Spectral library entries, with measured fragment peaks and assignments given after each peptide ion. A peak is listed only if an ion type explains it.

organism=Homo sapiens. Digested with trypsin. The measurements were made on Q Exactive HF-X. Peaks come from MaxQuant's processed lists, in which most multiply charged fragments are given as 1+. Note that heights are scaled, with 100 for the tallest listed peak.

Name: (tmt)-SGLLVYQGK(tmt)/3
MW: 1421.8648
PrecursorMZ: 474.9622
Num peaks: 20
101.071 5 imm. Q
136.076 97 imm. Y
217.152 3 y2²⁺
230.170 63 whole tag
263.139 5 int. VY
272.668 4 y3-NH3²⁺
292.129 5 int. YQ
374.224 15 b2
376.276 62 y1
433.297 80 y2
459.313 22 a3
487.308 84 b3
543.346 15 y3-H2O
544.329 23 y3-NH3
561.356 30 y3
572.397 16 a4
600.392 100 b4
671.466 8 a5
699.460 36 b5
724.419 18 y4
Probability correct: 99%

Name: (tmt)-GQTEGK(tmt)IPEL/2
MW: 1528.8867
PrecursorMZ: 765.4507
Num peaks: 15
101.071 4 imm. Q
102.055 3 imm. E
230.170 100 whole tag
243.134 3 y2-H2O
259.197 3 a1
287.192 9 b1
358.197 10 y3
387.255 6 a2
415.250 10 b2
645.340 10 b4
756.944 5 precursor-NH3²⁺
885.562 5 y6
1031.626 20 a6
1059.620 80 b6
1115.653 4 y8
Probability correct: 98%

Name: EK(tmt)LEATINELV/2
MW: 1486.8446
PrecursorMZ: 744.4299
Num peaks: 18
102.055 24 a1
230.170 100 whole tag
231.171 15 y2
329.182 6 int. TIN
357.177 18 int. INE
487.308 32 b2
600.392 19 b3
701.440 6 a4
729.434 25 b4
772.477 8 a5
800.472 24 b5
873.525 9 a6
883.509 38 b6-H2O
901.520 37 b6
996.594 8 b7-H2O
1014.604 7 b7
1128.648 7 b8
1257.689 11 b9
Probability correct: 99%

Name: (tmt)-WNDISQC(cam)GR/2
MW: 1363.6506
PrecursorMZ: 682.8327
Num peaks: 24
101.071 3 imm. Q
112.087 5 imm. R-NH3
133.043 6 imm. C(cam)
158.093 9 y1-NH3
175.119 18 y1
215.115 5 y2-NH3
230.171 65 whole tag
232.141 4 y2
375.145 12 y3-NH3
388.255 7 a1
416.251 8 b1
530.294 4 b2
607.264 7 y5
645.321 44 b3
673.829 3 precursor-H2O²⁺
720.348 37 y6
758.406 11 b4
827.428 3 b5-H2O
835.375 5 y7
845.438 7 b5
932.392 3 y8-NH3
949.419 16 y8
973.495 6 b6
1364.662 100 precursor
Probability correct: 99%